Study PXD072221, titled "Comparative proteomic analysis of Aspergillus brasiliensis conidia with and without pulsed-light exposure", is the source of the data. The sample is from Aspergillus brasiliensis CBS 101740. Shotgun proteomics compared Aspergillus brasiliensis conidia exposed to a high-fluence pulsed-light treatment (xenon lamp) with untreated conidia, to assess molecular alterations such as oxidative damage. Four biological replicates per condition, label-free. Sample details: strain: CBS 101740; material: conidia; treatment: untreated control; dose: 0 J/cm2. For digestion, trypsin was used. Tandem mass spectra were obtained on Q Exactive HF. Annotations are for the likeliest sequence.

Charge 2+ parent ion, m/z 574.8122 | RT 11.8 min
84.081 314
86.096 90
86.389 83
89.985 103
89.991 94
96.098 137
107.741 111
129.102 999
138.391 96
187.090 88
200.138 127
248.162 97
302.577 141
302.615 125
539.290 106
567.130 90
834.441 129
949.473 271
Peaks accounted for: 248.162 is y2 | 834.441 is y8 | 949.473 is y9 | 539.290 is y10^2+ | 200.138 is b2 | 129.102 is y1-H2O | 84.081 is immonium K-NH3 | 86.096 is immonium L/I
Interpretation: AKDTSVEGLTK
Confidence: 90%
Monoisotopic mass: 1147.6085 Da
Explained intensity: 67%
Source protein: Dihydrolipoyl dehydrogenase (ASPBRDRAFT_195411, A0A1L9UMB4)
Protein positions: 133-143